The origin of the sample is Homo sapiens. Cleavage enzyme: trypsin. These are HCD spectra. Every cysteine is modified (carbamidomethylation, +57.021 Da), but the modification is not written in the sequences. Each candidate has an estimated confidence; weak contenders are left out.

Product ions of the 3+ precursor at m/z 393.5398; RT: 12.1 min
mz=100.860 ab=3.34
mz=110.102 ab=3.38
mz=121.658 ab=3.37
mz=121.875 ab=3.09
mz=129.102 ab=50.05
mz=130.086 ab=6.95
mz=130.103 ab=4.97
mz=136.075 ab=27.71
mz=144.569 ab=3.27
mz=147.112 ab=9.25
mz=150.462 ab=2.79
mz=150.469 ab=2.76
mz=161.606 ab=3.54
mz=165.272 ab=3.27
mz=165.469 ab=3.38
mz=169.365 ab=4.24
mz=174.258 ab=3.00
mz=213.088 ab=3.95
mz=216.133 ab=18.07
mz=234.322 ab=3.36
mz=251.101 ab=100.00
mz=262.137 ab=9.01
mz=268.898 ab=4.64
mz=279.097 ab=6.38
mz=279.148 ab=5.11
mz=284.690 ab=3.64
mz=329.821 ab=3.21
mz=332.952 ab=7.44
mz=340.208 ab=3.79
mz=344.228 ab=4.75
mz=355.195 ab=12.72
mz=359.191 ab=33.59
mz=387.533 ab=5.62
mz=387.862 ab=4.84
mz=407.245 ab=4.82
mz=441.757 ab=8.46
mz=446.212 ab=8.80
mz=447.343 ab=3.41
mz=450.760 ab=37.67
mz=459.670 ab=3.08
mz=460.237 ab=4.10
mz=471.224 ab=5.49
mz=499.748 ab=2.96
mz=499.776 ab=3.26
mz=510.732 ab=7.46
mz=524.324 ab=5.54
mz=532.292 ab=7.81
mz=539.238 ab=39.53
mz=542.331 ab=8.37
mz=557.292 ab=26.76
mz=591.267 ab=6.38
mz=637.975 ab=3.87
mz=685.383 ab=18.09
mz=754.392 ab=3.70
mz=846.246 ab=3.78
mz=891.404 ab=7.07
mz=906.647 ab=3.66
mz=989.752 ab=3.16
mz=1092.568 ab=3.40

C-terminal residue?
Lysine, i.e. K.

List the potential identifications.
DYSKKPTPDK 99%

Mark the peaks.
[(147.11, "y(1)"), (262.14, "y(2)"), (359.19, "y(3)"), (460.24, "y(4)"), (557.29, "y(5)"), (279.15, "y(5)²⁺"), (685.38, "y(6)"), (407.25, "y(7)²⁺"), (450.76, "y(8)²⁺"), (532.29, "y(9)²⁺"), (355.20, "y(9)³⁺"), (279.10, "b(2)"), (129.10, "y(1)-H2O"), (130.09, "y(1)-NH3"), (441.76, "y(8)-H2O²⁺"), (251.10, "a(2)"), (387.53, "parent-H2O³⁺"), (387.86, "parent-NH3³⁺"), (213.09, "internal PD"), (216.13, "internal SK"), (344.23, "internal SKK"), (136.08, "immonium Y"), (130.10, "y(1)-H2O isotope")]